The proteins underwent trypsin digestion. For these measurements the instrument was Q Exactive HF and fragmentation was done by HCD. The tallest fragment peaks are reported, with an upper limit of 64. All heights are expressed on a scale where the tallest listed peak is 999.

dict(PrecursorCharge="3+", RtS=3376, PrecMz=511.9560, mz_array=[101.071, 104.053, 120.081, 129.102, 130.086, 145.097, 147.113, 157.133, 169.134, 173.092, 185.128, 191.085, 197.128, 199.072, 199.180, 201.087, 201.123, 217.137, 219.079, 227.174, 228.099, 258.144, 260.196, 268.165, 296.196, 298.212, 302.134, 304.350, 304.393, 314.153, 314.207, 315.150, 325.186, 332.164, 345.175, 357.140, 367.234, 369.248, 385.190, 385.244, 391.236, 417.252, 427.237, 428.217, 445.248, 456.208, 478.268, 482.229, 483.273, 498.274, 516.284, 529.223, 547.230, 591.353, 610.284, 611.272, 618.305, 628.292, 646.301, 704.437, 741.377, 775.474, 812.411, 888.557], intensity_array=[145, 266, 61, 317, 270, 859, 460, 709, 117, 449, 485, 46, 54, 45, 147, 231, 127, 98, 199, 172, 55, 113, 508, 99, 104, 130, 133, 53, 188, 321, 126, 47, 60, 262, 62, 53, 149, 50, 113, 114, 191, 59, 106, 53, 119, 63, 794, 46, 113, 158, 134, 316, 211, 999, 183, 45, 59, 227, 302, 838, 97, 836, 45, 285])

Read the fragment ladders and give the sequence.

With m/z 511.9560 and charge 3+, the precursor has a neutral mass of 1532.846 Da.

y series from the C-terminal end, starting value H2O + H+ (19.018):
y1 147.113: +128.095 = K
y2 260.196: +113.083 = L/I
y3 391.236: +131.040 = M
y4 478.268: +87.032 = S
y5 591.353: +113.085 = L/I
y6 704.437: +113.084 = L/I
y7 775.474: +71.037 = A
y8 888.557: +113.083 = L/I
Last y -> MH+ (whole peptide): 645.30 = a stretch of undetermined residues

b series, read from the N-terminus, beginning at a proton (1.007):
b2 173.092: +172.085 = possibly A + T (order not shown)
b3 302.134: +129.042 = E
b? 547.230: +245.096 = possibly M + N (order not shown)
b? 646.301: +99.071 = V

So far the sequence reads <172.085>E<245.096>VLALLSMLK, with masses in place of the unread parts. L stands for leucine or isoleucine, which have the same mass.

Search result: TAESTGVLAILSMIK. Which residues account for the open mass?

172.085 Da is TA, whose residues add up to 172.085.
245.096 Da is STG, whose residues add up to 245.101.
Its calculated mass is 1532.848 Da, and the precursor gives 1532.846.

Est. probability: 99%
Peak labels:
m/z 104.053: immonium M
m/z 129.102: y1-H2O
m/z 130.086: y1-NH3
m/z 145.097: a2
m/z 147.113: y1
m/z 157.133: internal LA-CO
m/z 173.092: b2
m/z 185.128: internal LA
m/z 191.085: internal SM-CO
m/z 199.180: internal IL-CO
m/z 201.087: internal AE
m/z 201.123: internal LS
m/z 219.079: internal SM
m/z 227.174: internal IL
m/z 258.144: internal TGV
m/z 260.196: y2
m/z 296.196: internal ILS-H2O
m/z 298.212: internal LAI
m/z 302.134: b3
m/z 314.153: internal LSM-H2O
m/z 314.207: internal ILS
m/z 332.164: internal LSM
m/z 345.175: internal STGV
m/z 385.244: internal AILS
m/z 391.236: y3
m/z 445.248: internal ILSM
m/z 478.268: y4
m/z 529.223: b6-H2O
m/z 547.230: b6
m/z 591.353: y5
m/z 618.305: a7
m/z 628.292: b7-H2O
m/z 646.301: b7
m/z 704.437: y6
m/z 741.377: b8-H2O
m/z 775.474: y7
m/z 812.411: b9-H2O
m/z 888.557: y8